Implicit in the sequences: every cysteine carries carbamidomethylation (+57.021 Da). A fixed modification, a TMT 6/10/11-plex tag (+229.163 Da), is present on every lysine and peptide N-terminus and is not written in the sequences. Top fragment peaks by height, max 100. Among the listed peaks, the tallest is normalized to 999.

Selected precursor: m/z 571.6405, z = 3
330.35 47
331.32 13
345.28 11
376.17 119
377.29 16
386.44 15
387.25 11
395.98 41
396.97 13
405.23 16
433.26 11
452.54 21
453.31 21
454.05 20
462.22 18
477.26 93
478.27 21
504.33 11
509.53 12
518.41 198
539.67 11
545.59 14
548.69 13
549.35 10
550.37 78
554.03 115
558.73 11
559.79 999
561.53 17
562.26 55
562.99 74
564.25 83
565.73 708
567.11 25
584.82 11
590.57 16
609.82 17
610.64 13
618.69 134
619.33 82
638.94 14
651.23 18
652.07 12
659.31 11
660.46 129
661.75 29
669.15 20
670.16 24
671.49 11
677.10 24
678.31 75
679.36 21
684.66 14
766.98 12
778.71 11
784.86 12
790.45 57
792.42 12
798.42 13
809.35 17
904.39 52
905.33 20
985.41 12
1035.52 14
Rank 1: SLCSLNMNSTK
Confidence: confident, 99%
Modifications: only the fixed ones
Theoretical neutral mass: 1711.9003 Da
Share of listed intensity explained: 45%
Bonds covered: 6 of 10
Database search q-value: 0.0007
Observed mass: 1711.900 Da
Residues whose order the peaks leave open: S1-L5
Assigned peaks: 565.73 (p-H2O^3), 518.41 (b7^2), 618.69 (b9^2), 660.46 (b10-H2O^2 or y4-H2O), 376.17 (y1), 477.26 (y2), 564.25 (y3), 678.31 (y4), 790.45 (b5), 904.39 (b6), 478.27 (y2 iso1), 679.36 (y4 iso1), 905.33 (b6 iso1), 377.29 (y1 iso1)

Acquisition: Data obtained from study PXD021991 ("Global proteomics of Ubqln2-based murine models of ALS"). Species in the dataset: Homo sapiens and Mus musculus. Conditions of this sample: material: hippocampus; tmt channels: Ubqln2 knockout and wild type littermates mixed; method: TMT10-plex SPS-MS3, Orbitrap Fusion; fraction: 3. enzyme=trypsin. Peptides were fragmented with CID. Expect fragment mass errors of up to 0.5 m/z.